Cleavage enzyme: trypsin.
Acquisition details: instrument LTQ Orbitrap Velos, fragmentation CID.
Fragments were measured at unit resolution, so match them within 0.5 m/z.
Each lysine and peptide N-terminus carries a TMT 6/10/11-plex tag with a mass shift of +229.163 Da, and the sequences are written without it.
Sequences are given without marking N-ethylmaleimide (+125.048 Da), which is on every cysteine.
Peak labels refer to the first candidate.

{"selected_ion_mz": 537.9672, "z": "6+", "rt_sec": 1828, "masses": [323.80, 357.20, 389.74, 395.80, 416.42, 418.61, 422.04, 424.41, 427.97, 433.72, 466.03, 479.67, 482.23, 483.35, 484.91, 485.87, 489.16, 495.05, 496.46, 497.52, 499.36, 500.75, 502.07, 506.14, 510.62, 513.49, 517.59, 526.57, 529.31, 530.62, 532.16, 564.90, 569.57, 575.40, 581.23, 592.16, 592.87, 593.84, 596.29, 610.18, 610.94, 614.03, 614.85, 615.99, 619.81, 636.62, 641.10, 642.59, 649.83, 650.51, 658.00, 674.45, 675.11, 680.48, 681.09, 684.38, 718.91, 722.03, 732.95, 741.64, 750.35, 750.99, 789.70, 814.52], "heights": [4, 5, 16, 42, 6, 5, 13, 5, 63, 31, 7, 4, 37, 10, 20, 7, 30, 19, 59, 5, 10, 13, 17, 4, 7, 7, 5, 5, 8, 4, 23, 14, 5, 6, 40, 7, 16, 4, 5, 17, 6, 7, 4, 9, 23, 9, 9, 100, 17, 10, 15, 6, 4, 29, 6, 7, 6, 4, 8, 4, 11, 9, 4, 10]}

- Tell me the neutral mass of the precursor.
  Taking the proton mass 1.00728 off the m/z and then multiplying by 6 gives 3221.760 Da.

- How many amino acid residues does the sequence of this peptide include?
  Residues: 21.

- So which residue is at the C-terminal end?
  That is arginine (R).

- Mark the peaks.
  496.46,y6++
564.90,y7++ +H
658.00,y8++ +W
750.35,y10++ +GQ
500.75,y10+++
581.23,y12+++ +IQ
610.18,y13+++ +S
642.59,y14+++ +P
680.48,y15+++ +N
684.38,b2+ +KP
484.91,b4++ +FH
592.87,b6++ +TD
649.83,b7++ +N
814.52,y11++ or b3-NH3+

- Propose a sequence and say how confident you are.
  KPFHTDNPSIQGQWHPFTNKR
ID confidence: 99%

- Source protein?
  Large ribosomal subunit protein mL43 (Mrpl43, Q5RL20), residues 117 to 137.

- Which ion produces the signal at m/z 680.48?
  mz=680.48; ion=y15+++; description=the last 15 residues (NPSIQGQWHPFTNKR), charge 3+

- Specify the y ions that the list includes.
  y6, y7, y8, y10, y12, y13, y14 and y15.